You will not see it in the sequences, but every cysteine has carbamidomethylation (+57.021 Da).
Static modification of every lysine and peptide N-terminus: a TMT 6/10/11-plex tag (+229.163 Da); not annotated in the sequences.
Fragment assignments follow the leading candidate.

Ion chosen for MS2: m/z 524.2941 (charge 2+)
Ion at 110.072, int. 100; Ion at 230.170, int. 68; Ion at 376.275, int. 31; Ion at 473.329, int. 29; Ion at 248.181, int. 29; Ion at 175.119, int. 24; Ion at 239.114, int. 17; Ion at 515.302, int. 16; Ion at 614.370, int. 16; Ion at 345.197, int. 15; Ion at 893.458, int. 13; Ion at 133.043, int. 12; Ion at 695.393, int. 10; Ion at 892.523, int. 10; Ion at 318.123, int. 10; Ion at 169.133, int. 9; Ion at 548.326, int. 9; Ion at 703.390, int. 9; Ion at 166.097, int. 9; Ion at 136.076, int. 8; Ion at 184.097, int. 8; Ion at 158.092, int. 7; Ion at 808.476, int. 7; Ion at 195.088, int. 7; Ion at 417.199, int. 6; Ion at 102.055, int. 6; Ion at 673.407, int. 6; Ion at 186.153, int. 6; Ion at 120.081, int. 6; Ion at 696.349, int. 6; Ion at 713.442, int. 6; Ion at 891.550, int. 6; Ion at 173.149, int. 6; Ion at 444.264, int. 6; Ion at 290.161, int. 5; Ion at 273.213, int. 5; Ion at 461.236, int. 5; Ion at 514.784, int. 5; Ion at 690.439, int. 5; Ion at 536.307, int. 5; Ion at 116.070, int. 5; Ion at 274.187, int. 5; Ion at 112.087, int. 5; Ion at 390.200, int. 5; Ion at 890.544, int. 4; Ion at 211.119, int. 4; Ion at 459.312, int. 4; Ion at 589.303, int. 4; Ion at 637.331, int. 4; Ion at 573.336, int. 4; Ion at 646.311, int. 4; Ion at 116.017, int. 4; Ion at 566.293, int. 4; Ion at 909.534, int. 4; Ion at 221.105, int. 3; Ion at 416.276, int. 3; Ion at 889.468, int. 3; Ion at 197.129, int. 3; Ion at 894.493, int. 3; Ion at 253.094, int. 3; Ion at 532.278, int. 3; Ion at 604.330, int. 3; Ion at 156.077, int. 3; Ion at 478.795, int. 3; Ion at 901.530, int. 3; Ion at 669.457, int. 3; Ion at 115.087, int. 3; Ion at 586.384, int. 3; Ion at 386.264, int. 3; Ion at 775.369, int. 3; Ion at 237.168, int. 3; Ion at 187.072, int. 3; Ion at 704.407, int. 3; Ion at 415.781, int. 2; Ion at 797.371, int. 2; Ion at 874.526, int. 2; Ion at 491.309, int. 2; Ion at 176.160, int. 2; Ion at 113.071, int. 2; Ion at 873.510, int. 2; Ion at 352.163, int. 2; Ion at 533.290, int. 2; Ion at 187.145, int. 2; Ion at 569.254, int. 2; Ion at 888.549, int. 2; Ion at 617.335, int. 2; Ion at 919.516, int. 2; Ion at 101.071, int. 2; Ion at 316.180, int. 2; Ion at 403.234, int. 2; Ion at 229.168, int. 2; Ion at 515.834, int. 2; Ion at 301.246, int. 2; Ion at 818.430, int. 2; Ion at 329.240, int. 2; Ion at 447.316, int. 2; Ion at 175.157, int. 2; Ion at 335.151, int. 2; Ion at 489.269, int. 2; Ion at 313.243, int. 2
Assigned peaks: 112.087 (imm. R-NH3), 133.043 (imm. C(cam)), 158.092 (y_1-NH3), 175.119 (y_1), 230.170 (tag ion), 318.123 (y_2-NH3), 335.151 (y_2), 345.197 (b_1), 416.276 (a_2), 417.199 (y_3-NH3), 444.264 (b_2), 515.302 (b_3), 533.290 (y_4), 604.330 (y_5), 614.370 (b_4), 703.390 (y_6), 713.442 (b_5)
First choice: DVAVVCR
Estimated confidence: 0.99
PTMs: only the fixed ones
Molecular formula: C41[13C]4H79N12[15N]O13S
Monoisotopic mass: 1046.5746 Da
Precursor mass error: -0.9 ppm
Explained intensity: 28%
Cleavages seen: 6 of 6
Observed mass: 1046.574 Da

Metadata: Material from Canis lupus familiaris was analysed. The sample: material: cerebrospinal fluid; multiplexed groups: intervertebral disc herniation and healthy control, with pooled internal standard. Digestion of the proteins employed trypsin. Spectra from Q Exactive Plus.